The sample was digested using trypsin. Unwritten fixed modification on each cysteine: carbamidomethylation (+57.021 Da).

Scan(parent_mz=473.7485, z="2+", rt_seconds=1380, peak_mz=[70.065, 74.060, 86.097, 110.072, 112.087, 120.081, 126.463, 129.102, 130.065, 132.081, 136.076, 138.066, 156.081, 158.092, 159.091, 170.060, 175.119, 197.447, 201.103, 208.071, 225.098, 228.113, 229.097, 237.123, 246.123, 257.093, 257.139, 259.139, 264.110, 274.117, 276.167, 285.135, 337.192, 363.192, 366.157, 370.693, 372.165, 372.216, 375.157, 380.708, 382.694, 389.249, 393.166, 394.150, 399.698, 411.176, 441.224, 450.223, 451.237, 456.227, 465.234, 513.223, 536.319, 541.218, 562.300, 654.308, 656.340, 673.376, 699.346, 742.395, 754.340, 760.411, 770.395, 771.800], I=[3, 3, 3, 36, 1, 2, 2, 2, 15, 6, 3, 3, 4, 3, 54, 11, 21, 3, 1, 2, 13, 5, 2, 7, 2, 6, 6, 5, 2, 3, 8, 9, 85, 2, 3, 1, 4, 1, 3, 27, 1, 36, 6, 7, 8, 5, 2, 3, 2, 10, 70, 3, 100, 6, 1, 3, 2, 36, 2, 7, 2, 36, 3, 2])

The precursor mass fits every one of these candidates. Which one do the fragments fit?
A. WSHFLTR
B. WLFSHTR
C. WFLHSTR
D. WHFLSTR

A: WSHFLTR. Series b and y, matched ions: 10 for A, 4 for B, 5 for C and 5 for D.

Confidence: 0.99
Fragment annotation:
- 536.32: y4
- 337.19: y5^2
- 465.23: parent-17^2
- 159.09: imm W
- 760.41: y6
- 389.25: y3
- 110.07: imm H
- 673.38: y5
- 380.71: y6^2
- 175.12: y1
- 225.10: int SH
- 285.14: int HF
- 276.17: y2
- 742.40: y6-18
- 257.14: int HF-28
- 393.17: b3-18
- 411.18: b3
- 259.14: y2-17
- 372.17: int SHF
- 158.09: y1-17
- 86.10: imm L/I
- 74.06: imm T
- 274.12: b2
- 120.08: imm F
- 246.12: a2
- 112.09: imm R-17